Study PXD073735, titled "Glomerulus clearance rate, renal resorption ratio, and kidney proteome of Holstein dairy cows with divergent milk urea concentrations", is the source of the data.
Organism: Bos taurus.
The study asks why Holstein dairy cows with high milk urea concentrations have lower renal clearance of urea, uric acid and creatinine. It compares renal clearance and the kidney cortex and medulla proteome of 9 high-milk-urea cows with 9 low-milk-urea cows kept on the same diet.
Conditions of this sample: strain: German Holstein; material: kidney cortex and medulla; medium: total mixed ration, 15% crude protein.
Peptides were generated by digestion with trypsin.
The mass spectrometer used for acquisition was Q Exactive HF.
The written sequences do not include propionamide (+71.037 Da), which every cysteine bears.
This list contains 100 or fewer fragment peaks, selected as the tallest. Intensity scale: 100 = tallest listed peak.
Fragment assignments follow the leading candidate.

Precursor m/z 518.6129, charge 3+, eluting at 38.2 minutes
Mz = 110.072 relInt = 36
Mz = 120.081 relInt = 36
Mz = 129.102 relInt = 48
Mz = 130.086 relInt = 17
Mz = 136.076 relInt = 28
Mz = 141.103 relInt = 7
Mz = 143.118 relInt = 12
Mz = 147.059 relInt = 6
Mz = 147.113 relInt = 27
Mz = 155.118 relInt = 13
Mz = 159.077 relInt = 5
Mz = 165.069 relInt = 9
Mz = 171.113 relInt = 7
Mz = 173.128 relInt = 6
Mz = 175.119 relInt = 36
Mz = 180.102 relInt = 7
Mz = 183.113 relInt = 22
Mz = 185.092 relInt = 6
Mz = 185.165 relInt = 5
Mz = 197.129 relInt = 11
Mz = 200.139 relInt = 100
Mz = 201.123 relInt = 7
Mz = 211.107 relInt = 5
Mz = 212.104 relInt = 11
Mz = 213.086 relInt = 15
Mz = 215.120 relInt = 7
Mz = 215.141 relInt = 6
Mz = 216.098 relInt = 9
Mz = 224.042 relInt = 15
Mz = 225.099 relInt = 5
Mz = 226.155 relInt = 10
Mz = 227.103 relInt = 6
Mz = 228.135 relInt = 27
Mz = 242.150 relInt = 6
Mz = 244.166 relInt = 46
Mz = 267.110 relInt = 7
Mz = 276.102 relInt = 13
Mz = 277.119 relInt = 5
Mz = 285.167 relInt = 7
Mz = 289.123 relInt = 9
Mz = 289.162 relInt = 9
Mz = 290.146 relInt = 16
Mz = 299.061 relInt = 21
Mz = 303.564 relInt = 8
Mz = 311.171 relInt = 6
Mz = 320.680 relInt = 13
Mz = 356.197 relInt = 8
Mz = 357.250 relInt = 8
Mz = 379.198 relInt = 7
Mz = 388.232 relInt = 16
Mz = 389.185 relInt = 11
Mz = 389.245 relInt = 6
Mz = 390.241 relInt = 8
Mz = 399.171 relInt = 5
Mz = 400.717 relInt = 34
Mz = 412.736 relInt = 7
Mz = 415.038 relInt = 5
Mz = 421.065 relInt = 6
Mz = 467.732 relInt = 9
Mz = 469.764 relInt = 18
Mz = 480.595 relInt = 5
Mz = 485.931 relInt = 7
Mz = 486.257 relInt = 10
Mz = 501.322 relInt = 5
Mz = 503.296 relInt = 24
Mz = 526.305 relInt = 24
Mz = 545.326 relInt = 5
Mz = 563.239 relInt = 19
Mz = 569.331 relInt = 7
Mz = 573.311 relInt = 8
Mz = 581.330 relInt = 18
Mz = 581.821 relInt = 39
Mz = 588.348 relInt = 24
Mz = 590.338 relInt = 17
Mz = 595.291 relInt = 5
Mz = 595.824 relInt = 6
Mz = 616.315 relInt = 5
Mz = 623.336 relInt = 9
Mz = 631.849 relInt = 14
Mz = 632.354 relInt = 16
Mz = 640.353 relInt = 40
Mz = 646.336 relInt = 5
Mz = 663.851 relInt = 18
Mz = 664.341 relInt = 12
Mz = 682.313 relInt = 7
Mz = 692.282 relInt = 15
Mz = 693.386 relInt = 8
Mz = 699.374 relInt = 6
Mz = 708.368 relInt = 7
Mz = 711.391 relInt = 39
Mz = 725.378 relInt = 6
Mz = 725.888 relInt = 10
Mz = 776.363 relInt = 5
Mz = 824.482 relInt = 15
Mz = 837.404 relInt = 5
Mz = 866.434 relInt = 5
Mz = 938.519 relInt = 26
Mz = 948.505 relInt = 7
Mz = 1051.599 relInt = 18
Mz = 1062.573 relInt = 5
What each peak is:
175.119: y1
389.245: y3
503.296: y4
640.353: y5
320.680: y5(2+)
711.391: y6
356.197: y6(2+)
824.482: y7
412.736: y7(2+)
938.519: y8
469.764: y8(2+)
1051.599: y9
526.305: y9(2+)
590.338: y10(2+)
663.851: y11(2+)
480.595: y12(3+)
228.135: b2
616.315: b5
623.336: y5-17
693.386: y6-18
581.330: y10-18(2+)
581.821: y10-17(2+)
631.849: y11-64(2+)
211.107: b2-17
311.171: b3-64
200.139: a2
389.185: LM[Oxidation]Q internal
110.072: immonium H
632.354: y11-64(2+) isotope
Proposed sequence: NLM[Oxidation]QLNLAHNTLR, probability 99%
Chemical formula: C65H112N22O20S
Precursor mass error: +1.6 ppm
Explained intensity: 43%
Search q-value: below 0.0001
Protein's organism: Bos taurus
Order not shown by the fragments: T11-L12